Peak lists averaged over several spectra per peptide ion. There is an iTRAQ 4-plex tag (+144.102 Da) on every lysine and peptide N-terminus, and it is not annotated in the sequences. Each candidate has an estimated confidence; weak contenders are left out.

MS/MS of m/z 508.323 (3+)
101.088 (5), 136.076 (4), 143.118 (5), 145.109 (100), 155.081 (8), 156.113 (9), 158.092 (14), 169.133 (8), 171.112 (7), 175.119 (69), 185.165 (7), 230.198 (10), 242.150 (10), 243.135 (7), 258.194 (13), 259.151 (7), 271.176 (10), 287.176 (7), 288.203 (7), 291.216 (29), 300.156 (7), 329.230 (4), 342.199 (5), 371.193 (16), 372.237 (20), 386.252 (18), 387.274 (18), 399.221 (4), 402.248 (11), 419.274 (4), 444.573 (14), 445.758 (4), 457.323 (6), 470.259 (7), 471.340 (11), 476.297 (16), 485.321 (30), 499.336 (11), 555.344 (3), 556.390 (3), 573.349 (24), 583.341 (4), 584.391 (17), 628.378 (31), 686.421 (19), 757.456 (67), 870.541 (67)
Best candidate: NILVIGPVPGQK
Est. probability: 99%
Modifications: only the fixed ones | Chemical formula: C65[13C]6H123N17[15N]2O17 | Backbone bonds with an ion: 8 of 11 | Source protein: Cytochrome f (petA, P56771) | Location: 146-157 | Order not shown by the fragments: I5-V8
Annotated peaks: 291.22 [y1], 419.27 [y2], 476.30 [y3], 573.35 [y4], 287.18 [y4^2], 259.15 [b1], 372.24 [b2], 485.32 [b3], 584.39 [b4], 402.25 [y2-17], 555.34 [y4-18], 457.32 [a3], 556.39 [a4], 145.11 [intact tag]

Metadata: The sample was taken from Arabidopsis thaliana. Ions fragmented via HCD.